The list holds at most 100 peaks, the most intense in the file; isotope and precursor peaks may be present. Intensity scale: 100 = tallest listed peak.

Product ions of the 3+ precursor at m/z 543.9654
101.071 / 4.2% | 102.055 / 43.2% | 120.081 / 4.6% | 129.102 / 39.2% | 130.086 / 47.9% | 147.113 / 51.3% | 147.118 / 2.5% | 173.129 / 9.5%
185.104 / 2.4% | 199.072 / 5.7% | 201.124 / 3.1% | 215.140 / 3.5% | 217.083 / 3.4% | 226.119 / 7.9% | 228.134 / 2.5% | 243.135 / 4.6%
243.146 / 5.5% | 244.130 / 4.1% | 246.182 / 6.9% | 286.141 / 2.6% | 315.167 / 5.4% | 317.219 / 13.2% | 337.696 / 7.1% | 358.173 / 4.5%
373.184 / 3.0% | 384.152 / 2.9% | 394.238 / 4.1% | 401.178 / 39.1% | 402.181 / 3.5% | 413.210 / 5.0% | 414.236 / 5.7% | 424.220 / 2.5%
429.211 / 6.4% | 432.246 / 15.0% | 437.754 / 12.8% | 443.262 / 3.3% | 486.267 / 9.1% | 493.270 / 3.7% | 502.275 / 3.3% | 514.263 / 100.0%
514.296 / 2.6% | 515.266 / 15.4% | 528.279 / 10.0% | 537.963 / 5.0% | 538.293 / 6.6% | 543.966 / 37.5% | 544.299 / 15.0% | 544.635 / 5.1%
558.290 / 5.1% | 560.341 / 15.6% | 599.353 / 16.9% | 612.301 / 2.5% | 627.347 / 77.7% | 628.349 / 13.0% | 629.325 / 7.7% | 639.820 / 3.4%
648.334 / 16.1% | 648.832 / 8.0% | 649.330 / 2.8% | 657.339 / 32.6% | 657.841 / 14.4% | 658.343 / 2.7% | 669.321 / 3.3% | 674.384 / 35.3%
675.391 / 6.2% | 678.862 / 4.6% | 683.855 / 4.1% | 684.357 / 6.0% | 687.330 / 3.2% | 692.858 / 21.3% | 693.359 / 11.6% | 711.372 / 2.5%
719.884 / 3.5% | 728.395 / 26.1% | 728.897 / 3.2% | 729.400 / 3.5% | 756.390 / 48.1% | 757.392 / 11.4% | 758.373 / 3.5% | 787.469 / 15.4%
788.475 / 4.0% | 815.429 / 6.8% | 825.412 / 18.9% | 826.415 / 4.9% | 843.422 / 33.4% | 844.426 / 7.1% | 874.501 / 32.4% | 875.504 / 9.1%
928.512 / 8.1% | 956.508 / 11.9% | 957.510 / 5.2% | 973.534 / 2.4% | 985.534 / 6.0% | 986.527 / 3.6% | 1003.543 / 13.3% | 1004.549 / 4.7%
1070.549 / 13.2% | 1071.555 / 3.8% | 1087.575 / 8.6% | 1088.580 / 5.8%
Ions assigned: y1 +K 147.113, y2 +V 246.182, y3 +A 317.219, y4 +D 432.246, y5 +K 560.341, y6 +N 674.384, y6^2 337.696, y7 +L 787.469, y7^2 394.238, y8 +S 874.501, y8^2 437.754, y9 +E 1003.543, y9^2 502.275, b1 +(+27.99)-R 185.104, b3 +SE 401.178, b4 +L 514.263, b5 +L 627.347, b6 +E 756.390, b7 +S 843.422, b8 +L 956.508, b9 +N 1070.549, b11^2 +KD 657.339, b12^2 +A 692.858, y1-H2O 129.102, y1-NH3 130.086, y4-H2O 414.236, y9-H2O 985.534, y9-H2O^2 493.270, b3-NH3 384.152, b7-H2O 825.412, b7-H2O^2 413.210, b11-H2O^2 648.334, b12-H2O^2 683.855, a3 373.184, a4 486.267, a5 599.353, a6 728.395, a7 815.429, a8 928.512, precursor-H2O^3 537.963, precursor-NH3^3 538.293, precursor^3 543.966, internal SL-CO 173.129, internal SE-H2O 199.072, internal SL 201.124, internal EL-CO 215.140, internal SE 217.083, internal LN 228.134, internal EL 243.135, internal NK 243.146, internal KD 244.130, internal DAV 286.141, internal SLN 315.167, internal NKD 358.173, internal NKDA 429.211, internal SLNK 443.262, imm. E 102.055, b3 M+1 402.181, b4 M+1 515.266, precursor^3 M+1 544.299, precursor^3 M+2 544.635, b5 M+1 628.349, b11-H2O^2 M+1 648.832, b11-H2O^2 M+2 649.330, b11^2 M+1 657.841, b11^2 M+2 658.343, y6 M+1 675.391, b12-H2O^2 M+1 684.357, b12^2 M+1 693.359, a6 M+1 729.400, b6 M+1 757.392, y7 M+1 788.475, b7-H2O M+1 826.415, b7 M+1 844.426, y8 M+1 875.504, b8 M+1 957.510, y9 M+1 1004.549, b9 M+1 1071.555
Candidate: (+27.99)-RSELLESLNKDAVK - 75%; else RS(+27.99)ELLESLNKDAVK - 15%
Taxon: Mus musculus | Observed mass: 1628.874 Da

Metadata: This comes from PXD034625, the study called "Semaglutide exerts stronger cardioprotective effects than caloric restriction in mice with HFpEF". Taxonomy: Mus musculus. Recorded for this sample: material: blood plasma. The proteins were cleaved with trypsin. Fragmentation | HCD.